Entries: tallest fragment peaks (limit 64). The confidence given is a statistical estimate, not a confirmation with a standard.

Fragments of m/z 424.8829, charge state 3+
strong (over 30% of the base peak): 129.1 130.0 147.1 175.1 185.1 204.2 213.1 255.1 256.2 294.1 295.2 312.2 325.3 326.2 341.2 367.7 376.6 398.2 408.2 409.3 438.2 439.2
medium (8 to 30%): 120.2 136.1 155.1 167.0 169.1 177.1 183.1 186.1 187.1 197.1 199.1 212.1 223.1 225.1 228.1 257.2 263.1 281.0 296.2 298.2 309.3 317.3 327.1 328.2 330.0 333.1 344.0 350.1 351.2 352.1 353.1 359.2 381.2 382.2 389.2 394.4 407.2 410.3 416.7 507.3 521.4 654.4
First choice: RVSLS[+79.9663]EIGFGK
Conf.: favoured
Alternatives: RVS[+79.9663]LSEIGFGK, outside chance
From protein: Cyclin-dependent kinase 16 (Cdk16, Q04735) | Protein's organism: Mus musculus | Precursor neutral mass: 1271.627 Da
Interpreted peaks for the leading candidate:
* 120.2 = immonium F
* 129.1 = a1 or y1-H2O
* 147.1 = y1
* 204.2 = y2
* 228.1 = a2
* 256.2 = b2
* 312.2 = b5^2
* 333.1 = y3-H2O
* 376.6 = b6^2
* 408.2 = y4
* 521.4 = y5
* 654.4 = b6-H3PO4

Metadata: The biological source of the sample is Mus musculus. Instrument: Orbitrap Fusion Lumos. Fragment m/z values are accurate only to about 0.5.